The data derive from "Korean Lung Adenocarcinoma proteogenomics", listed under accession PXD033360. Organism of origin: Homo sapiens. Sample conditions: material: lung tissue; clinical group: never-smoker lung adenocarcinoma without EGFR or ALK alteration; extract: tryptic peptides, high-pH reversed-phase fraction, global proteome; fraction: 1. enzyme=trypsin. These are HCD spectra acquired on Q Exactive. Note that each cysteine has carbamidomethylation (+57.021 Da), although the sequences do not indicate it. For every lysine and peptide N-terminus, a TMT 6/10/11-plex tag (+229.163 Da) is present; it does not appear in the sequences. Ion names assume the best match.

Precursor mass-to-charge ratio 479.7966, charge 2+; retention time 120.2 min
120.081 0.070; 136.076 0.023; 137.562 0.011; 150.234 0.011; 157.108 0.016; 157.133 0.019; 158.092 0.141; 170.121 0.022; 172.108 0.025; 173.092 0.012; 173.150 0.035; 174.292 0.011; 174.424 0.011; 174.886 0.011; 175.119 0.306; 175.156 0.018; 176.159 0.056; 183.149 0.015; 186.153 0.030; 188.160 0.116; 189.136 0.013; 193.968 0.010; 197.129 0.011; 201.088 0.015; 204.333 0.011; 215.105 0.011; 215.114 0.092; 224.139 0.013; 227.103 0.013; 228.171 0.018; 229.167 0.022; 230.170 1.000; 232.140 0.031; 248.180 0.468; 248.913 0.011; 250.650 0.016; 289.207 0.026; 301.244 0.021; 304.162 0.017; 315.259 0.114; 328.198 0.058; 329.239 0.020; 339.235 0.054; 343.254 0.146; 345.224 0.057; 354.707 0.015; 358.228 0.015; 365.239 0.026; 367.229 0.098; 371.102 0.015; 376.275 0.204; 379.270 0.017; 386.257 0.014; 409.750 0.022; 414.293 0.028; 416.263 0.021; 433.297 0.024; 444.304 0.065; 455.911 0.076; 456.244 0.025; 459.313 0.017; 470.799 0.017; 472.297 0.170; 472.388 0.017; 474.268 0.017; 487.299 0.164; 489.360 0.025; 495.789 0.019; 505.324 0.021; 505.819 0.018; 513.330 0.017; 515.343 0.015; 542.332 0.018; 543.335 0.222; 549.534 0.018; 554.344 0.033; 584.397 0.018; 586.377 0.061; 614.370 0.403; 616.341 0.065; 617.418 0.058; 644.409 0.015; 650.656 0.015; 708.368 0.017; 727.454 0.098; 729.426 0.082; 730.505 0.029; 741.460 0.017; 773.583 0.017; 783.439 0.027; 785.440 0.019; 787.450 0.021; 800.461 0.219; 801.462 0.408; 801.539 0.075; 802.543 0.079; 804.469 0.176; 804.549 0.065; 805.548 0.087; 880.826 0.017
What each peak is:
175.119 → y1 +R
232.140 → y2 +G
345.224 → y3 +L
416.263 → y4 +A
487.299 → y5 +A
616.341 → y6 +E
343.254 → b1 +L
472.297 → b2 +E
543.335 → b3 +A
614.370 → b4 +A
727.454 → b5 +L
157.108 → y1-H2O
158.092 → y1-NH3
215.114 → y2-NH3
328.198 → y3-NH3
315.259 → a1
444.304 → a2
515.343 → a3
586.377 → a4
230.170 → whole tag
Peptide matches: {"LEAALGR": "99%"}
PTMs: only the fixed ones | Error: -2.5 ppm | Matched intensity: 48% | Bonds covered: 6 of 6 | Taxon: Homo sapiens | Residues the ladder does not order: none